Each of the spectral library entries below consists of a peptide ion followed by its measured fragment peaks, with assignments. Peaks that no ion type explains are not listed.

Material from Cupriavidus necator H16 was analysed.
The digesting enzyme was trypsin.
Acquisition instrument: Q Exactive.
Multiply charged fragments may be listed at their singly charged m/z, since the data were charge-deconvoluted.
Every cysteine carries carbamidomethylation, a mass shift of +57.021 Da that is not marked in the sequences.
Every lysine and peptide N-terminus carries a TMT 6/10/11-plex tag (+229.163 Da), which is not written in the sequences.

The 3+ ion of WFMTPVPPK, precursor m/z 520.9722
104.054 99 <immonium M>
120.082 99 <immonium F>
159.093 28 <immonium W>
169.134 116 <internal PV-CO>
197.130 26 <internal PV>
230.171 397 <cleaved tag>
237.169 203 <y2++>
359.252 20 <y1-NH3+>
376.277 621 <y1+>
388.256 71 <a1+>
416.251 235 <b1+>
473.330 979 <y2+>
535.325 138 <a2+>
552.374 26 <y3-H2O+>
563.320 427 <b2+>
570.384 1000 <y3+>
666.364 59 <a3+>
694.360 360 <b3+>
767.412 88 <a4+>
777.397 444 <b4-H2O+>
795.408 390 <b4+>
963.536 37 <a6+>
991.528 34 <b6+>
Conf.: 99%

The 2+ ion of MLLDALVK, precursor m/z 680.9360
230.171 980 <cleaved tag>
300.156 64 <internal LDA>
333.217 135 <a1+>
361.212 250 <b1+>
376.277 614 <y1+>
474.296 159 <b2+>
475.345 109 <y2+>
588.429 81 <y3+>
659.465 269 <y4+>
702.407 317 <b4+>
773.443 121 <b5+>
774.494 79 <y5+>
886.524 106 <b6+>
887.582 65 <y6+>
1000.659 104 <y7+>
1360.868 1000 <prec+>
Conf.: 99%